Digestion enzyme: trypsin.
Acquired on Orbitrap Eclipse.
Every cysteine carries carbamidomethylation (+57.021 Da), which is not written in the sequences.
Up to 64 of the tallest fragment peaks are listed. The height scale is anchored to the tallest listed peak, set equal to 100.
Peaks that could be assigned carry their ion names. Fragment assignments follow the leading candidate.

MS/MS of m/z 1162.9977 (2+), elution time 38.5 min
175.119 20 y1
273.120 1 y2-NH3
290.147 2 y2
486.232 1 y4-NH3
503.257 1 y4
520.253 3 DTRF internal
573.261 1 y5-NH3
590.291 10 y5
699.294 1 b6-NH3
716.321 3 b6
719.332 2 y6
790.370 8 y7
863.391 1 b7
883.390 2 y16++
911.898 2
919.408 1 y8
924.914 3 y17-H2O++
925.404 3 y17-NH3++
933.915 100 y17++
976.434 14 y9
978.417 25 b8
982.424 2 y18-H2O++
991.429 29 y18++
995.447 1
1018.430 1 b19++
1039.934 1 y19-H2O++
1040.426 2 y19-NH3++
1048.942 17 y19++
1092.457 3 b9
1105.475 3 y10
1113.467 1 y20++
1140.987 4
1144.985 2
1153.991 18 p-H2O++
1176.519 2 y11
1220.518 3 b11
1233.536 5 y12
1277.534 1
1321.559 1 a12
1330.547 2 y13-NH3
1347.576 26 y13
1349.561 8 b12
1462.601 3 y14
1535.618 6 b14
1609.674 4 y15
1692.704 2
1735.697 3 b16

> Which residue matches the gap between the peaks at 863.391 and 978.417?
The gap comes to 115.026. The residue that fits is aspartate (D), residue mass 115.027.

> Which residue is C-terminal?
Arginine (R).

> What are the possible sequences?
1) VEDDTRFDNGAEGEAESNVDR (confidence 99%)

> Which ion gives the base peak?
Ion: y17++. m/z: 933.915. Corresponds to the last 17 residues (TRFDNGAEGEAESNVDR), charge 2+.

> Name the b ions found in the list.
b6, b7, b8, b9, b11, b12, b14, b16 and b19.

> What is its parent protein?
Chloroplast protein import component Toc159 (Q9LKR1, Pisum sativum), residues 519 to 539 (not unique: other genes encoding it, 1).